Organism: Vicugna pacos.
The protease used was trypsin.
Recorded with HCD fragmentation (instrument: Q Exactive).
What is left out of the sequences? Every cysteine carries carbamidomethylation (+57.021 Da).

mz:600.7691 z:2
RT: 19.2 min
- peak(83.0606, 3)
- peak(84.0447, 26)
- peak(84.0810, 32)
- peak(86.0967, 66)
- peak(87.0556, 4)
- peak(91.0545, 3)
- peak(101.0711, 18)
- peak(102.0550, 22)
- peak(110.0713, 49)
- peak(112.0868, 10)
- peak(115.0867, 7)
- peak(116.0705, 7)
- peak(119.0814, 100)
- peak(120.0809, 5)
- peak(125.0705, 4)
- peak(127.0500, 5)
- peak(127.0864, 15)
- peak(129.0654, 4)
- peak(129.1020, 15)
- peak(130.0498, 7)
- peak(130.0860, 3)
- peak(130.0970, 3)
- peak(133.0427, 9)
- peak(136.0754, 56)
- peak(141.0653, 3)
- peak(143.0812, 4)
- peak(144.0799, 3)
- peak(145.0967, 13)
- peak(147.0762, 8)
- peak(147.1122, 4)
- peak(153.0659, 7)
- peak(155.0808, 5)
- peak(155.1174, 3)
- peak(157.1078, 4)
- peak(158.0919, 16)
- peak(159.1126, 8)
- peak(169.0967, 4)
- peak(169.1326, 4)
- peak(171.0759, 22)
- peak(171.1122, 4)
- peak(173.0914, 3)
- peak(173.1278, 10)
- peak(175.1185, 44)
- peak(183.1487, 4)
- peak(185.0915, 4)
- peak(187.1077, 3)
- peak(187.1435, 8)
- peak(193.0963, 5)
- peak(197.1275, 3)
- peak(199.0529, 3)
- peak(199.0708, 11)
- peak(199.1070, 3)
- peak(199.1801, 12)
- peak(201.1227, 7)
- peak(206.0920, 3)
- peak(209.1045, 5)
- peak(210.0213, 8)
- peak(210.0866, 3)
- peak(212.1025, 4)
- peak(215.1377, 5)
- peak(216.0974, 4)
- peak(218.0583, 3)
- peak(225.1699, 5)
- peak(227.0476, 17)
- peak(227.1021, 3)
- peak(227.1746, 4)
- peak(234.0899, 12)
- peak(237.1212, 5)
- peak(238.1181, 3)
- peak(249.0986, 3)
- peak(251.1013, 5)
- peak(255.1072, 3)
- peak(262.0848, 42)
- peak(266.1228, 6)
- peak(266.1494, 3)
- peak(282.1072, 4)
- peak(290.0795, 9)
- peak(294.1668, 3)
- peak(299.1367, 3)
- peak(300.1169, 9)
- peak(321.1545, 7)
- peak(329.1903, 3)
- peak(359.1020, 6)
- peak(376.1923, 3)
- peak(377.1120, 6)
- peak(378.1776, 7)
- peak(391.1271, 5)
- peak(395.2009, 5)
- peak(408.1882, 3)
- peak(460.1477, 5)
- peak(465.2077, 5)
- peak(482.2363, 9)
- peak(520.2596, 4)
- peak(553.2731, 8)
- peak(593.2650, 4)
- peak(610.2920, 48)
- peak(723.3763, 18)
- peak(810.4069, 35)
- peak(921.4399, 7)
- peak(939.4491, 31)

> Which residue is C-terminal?
Residue: arginine (R).

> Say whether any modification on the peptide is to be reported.
Modifications to report: none.

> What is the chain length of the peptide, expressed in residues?
The peptide has 11 residues.

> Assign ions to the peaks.
175.1185 = y1+; 395.2009 = y3+; 482.2363 = y4+; 553.2731 = y5+; 610.2920 = y6+; 723.3763 = y7+; 810.4069 = y8+; 939.4491 = y9+; 262.0848 = b2+; 391.1271 = b3+; 157.1078 = y1-H2O+; 158.0919 = y1-NH3+; 321.1545 = y2-NH3+; 378.1776 = y3-NH3+; 465.2077 = y4-NH3+; 593.2650 = y6-NH3+; 921.4399 = y9-H2O+; 460.1477 = b4-H2O+; 234.0899 = a2+; 216.0974 = int(GAS); 359.1020 = int(CES-H2O); 377.1120 = int(CES); 84.0447 = E-H2O immonium; 86.0967 = L/I immonium; 102.0550 = E immonium; 112.0868 = R-NH3 immonium; 133.0427 = C(cam) immonium; 136.0754 = Y immonium

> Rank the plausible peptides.
TCESLGASGYR
Chance of being right: 0.99

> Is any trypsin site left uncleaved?
None.